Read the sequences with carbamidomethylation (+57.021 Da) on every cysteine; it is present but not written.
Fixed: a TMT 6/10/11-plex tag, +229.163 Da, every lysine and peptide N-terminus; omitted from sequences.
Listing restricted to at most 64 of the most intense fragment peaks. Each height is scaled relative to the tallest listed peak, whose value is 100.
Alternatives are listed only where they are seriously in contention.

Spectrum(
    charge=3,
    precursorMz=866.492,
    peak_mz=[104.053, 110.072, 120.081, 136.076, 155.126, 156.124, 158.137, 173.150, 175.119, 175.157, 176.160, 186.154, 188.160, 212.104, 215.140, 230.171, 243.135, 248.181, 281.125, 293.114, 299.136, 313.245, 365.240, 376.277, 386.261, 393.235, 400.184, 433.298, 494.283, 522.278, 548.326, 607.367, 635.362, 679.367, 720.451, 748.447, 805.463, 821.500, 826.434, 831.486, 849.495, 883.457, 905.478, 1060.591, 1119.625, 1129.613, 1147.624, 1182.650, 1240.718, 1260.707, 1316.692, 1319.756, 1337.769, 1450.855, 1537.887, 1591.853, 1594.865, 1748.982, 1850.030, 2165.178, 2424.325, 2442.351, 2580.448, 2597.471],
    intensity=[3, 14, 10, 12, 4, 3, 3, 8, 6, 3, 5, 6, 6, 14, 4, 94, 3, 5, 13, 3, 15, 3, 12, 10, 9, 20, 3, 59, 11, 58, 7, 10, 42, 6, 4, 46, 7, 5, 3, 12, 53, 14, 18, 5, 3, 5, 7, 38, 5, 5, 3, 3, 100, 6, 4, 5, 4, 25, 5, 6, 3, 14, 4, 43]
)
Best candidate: YEILTPNSIPKGFMDGK
Probability correct: 99%
Modified residues: only the fixed ones
Theoretical neutral mass: 2596.4543 Da
Intensity explained: 83%
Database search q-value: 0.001
Protein's organism: Homo sapiens
Order not shown by the fragments: P6-N7
Peak annotations: 104.05 = imm(M); 120.08 = imm(F); 136.08 = imm(Y); 212.10 = PN internal; 215.14 = LT internal; 230.17 = cleaved tag; 243.14 = EI internal; 281.13 = PNS-H2O internal; 299.14 = PNS internal; 365.24 = a1; 376.28 = y1; 393.24 = b1; 400.18 = TPNS internal; 433.30 = y2; 494.28 = a2; 522.28 = b2; 548.33 = y3; 607.37 = a3; 635.36 = b3; 679.37 = y4; 720.45 = a4; 748.45 = b4; 821.50 = a5; 826.43 = y5; 831.49 = b5-H2O; 849.50 = b5; 883.46 = y6; 905.48 = PKGFMD internal; 1060.59 = b7; 1119.63 = a8; 1129.61 = b8-H2O; 1147.62 = b8; 1240.72 = y7; 1260.71 = b9; 1319.76 = y8-H2O; 1337.77 = y8; 1450.86 = y9; 1537.89 = y10; 1748.98 = y12; 1850.03 = y13; 2165.18 = b15; 2597.47 = parent

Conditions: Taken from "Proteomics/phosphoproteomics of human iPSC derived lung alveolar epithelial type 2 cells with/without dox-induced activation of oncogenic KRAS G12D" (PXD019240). Sample: Homo sapiens. The sample: strain: iPSC line with NKX2-1 GFP and SFTPC tdTomato reporters; material: iPSC-derived alveolar epithelial type 2 cells; genotype: doxycycline-inducible KRAS G12D in AAVS1; extract: whole proteome; tmt mix: doxycycline vs vehicle. Cleavage enzyme: trypsin. Instrument of acquisition: Q Exactive HF-X. Processing: isotope clusters collapsed and converted to charge 1; other peaks left as measured.